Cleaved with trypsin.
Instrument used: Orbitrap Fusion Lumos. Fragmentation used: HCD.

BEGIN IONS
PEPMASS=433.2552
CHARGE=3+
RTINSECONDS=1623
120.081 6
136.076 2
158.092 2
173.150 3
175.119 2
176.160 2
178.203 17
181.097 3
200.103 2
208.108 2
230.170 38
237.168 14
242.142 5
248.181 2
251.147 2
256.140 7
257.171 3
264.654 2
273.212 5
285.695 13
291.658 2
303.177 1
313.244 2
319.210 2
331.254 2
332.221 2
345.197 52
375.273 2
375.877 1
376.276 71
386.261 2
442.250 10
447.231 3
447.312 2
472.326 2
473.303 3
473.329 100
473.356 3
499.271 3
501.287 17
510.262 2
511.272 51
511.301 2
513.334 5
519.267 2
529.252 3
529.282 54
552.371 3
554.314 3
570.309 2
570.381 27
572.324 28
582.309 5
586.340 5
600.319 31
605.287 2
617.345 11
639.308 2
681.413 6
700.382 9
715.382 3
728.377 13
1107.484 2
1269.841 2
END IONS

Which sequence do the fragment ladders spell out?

The uncharged mass of the precursor at m/z 433.2552 (3+) is 1296.744 Da.

Here is the y series, read from the C-terminus and starting from water plus a proton (19.018):
y1 376.276: +357.258 = K(+229.16)
y2 473.329: +97.053 = P
y3 570.381: +97.052 = P
MH+ exceeds the last y ion by 727.37, corresponding to a stretch of undetermined residues

b ions read from the N-terminal end; the starting point is a proton (1.007):
b1 345.197: +344.190 = D with the terminal +229.16
b2 442.250: +97.053 = P
b3 529.282: +87.032 = S
b4 600.319: +71.037 = A
b5 728.377: +128.058 = Q
(MH+ - H2O) less the final b ion: 551.36 = a stretch of undetermined residues

The matched peptide reads [+229.1629]-DPSAQPPK[+229.1629] and has a calculated mass of 1296.744 Da.

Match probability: 99%
Interpreted peaks:
200.103,internal AQ
230.170,intact tag
237.168,y2(2+)
285.695,y3(2+)
345.197,b1
376.276,y1
442.250,b2
473.329,y2
501.287,a3
511.272,b3-18
529.282,b3
552.371,y3-18
570.381,y3
572.324,a4
582.309,b4-18
600.319,b4
681.413,y4-17
700.382,a5
728.377,b5